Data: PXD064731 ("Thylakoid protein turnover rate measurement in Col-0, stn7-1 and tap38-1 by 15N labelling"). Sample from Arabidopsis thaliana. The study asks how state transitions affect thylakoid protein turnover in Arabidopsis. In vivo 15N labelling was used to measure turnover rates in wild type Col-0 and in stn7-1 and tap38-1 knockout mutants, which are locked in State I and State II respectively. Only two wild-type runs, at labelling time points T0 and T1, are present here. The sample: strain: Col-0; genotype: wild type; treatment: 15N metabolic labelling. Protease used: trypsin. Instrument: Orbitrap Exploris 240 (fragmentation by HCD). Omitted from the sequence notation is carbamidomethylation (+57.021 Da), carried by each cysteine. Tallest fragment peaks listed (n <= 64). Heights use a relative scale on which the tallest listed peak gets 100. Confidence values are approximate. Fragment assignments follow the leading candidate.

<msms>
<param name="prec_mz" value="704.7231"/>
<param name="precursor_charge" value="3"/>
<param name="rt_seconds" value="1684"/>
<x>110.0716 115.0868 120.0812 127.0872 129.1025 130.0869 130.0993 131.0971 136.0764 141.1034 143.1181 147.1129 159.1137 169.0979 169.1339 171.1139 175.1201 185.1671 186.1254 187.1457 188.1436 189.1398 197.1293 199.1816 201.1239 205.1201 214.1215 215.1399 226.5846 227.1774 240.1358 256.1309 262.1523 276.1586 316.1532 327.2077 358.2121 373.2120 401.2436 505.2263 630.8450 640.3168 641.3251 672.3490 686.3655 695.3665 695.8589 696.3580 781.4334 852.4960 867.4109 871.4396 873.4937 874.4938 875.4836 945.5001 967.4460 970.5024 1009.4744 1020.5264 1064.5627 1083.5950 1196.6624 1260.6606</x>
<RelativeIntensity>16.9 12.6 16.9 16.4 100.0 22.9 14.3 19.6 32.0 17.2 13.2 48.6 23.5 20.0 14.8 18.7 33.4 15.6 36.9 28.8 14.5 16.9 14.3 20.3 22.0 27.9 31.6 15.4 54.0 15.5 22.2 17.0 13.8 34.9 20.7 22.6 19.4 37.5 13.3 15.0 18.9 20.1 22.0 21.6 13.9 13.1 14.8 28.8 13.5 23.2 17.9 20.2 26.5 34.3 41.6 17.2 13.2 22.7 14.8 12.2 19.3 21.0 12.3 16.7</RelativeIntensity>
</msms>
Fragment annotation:
147.1129	y1 +K
276.1586	y2 +E
1064.5627	y9
1260.6606	y11 +PV
630.8450	y11²⁺
781.4334	b7
852.4960	b8 +A
129.1025	y1-H2O
130.0869	y1-NH3
358.2121	y6-H2O²⁺
945.5001	y8-H2O
240.1358	b2-H2O
Match: KEEILPAAPVTTETKVEEK
Conf.: 90%
Monoisotopic mass: 2111.1362 Da
Error: +5.3 ppm
Intensity explained: 25%
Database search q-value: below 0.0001
Observed mass: 2111.147 Da
Order not shown by the fragments: K1-A7, P9-V10, T11-E17
Probably co-isolated: NVLLVNSSADHLK (2+), giving b2 214.1215, b3 327.2077, y8 871.4396, y9 970.5024, y10 1083.5950